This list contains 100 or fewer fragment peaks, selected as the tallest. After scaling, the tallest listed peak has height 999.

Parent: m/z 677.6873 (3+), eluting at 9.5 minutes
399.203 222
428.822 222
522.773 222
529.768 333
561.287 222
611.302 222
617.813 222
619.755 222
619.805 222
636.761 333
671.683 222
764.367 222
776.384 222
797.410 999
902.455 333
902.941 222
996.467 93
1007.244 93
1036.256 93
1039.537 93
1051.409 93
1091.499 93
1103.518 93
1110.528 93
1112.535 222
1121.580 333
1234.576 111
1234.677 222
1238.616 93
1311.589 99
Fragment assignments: {"797.410": "y6+", "399.203": "y6++", "1039.537": "y8+ +EL", "902.455": "y15++", "1121.580": "b10+", "561.287": "b10++", "617.813": "b11++ +L", "671.683": "precursor-H2O+++"}
What it could be:
* VKEEHAINAELPEHMRK - very likely, 90%
Error: +1.6 ppm
Intensity explained: 41%
Bonds covered: 4 of 16
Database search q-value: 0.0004

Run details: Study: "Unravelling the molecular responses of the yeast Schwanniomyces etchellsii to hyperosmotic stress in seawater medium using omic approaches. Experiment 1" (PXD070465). The sample: organism: Schwanniomyces etchellsii; strain: CECT 11406; material: yeast cells. Proteolysis: trypsin. Acquired on TripleTOF 6600+.